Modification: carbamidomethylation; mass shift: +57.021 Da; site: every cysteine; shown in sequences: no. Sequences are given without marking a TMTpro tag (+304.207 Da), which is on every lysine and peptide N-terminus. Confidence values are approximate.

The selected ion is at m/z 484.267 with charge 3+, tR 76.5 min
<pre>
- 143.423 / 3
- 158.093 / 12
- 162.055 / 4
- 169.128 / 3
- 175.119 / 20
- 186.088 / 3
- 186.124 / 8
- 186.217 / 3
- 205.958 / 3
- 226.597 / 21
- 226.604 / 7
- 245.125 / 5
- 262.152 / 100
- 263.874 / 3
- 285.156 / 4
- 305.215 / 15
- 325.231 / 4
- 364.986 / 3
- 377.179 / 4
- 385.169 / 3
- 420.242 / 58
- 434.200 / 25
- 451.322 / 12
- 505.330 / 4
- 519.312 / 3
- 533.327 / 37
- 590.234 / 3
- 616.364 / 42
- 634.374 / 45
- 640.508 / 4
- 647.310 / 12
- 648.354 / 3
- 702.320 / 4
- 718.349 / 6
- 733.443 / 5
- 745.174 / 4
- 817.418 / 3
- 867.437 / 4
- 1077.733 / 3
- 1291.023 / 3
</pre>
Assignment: DLTVANVGDSR
Estimated confidence: 99%
PTMs: only the fixed ones
Formula: C54[13C]7H104N16[15N]2O22
Calculated monoisotopic mass: 1449.7748 Da
Explained intensity: 79%
Bond coverage: 9 of 10
Protein: Protein phosphatase 1L (Ppm1l, A6J5N2)
Protein's organism: Rattus norvegicus
Measured neutral mass: 1449.779 Da
Order not fixed by the main ion series: N6-V7
What each peak is:
262.152	y2+
420.242	b1+
634.374	b3+
616.364	b3-H2O+
533.327	b2+
434.200	y4+
175.119	y1+
305.215	cleaved tag
158.093	y1-NH3+
647.310	y6+
718.349	y7+
733.443	b4+
245.125	y2-NH3+
505.330	a2+
377.179	y3+
285.156	internal VAN
817.418	y8+
186.088	internal AN

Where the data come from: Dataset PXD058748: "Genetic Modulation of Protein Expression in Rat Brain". Taxonomy: Rattus norvegicus. Conditions of this sample: material: whole brain. For digestion, trypsin was used. How were the spectra acquired? On Orbitrap Fusion, using HCD.